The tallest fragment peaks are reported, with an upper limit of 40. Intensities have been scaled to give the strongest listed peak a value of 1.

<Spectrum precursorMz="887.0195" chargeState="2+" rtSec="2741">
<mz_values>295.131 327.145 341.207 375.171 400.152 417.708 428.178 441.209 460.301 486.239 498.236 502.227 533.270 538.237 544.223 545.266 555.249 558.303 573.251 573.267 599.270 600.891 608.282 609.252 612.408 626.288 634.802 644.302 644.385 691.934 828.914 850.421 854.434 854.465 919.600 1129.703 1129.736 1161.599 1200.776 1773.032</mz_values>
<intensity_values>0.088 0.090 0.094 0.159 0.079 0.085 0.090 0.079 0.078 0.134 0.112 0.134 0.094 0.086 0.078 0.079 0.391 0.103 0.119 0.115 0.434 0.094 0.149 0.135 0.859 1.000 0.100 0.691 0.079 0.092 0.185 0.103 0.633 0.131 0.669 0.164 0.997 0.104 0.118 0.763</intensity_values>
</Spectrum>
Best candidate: SASQQAAPLPPIPVGVIK
ID confidence: good
Modifications: none
Formula: C81H137N21O23
Theoretical neutral mass: 1772.0196 Da
Precursor mass error: +2.7 ppm
Explained intensity: 68%
Cleavages seen: 5 of 17
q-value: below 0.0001
From protein: HlyD family secretion protein (BruAb2_0846, Q577E6)
Organism: Brucella abortus
Precursor neutral mass: 1772.024 Da
Stretches of unproven order: S1-Q5, P8-L9, P10-I12, P13-K18
Explained peaks:
y6 612.408
y9 919.600
y9^2 460.301
y11 1129.736
y12 1200.776
y12^2 600.891
b5 502.227
b6 573.267
b7 644.302
b9 854.434
b6-18 555.249
b7-18 626.288
a6 545.266
p 1773.032

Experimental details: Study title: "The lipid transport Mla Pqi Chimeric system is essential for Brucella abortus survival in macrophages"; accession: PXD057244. Organism of origin: Brucella abortus. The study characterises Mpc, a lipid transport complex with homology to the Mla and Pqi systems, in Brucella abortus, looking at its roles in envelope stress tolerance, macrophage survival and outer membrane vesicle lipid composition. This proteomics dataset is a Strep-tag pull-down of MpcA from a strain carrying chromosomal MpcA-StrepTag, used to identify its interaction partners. Recorded for this sample: material: cell lysate; extract: Strep-tag affinity pull-down of MpcA (MagStrep XT beads). Proteolysis was carried out with trypsin. The experiment used timsTOF Pro as its mass spectrometer.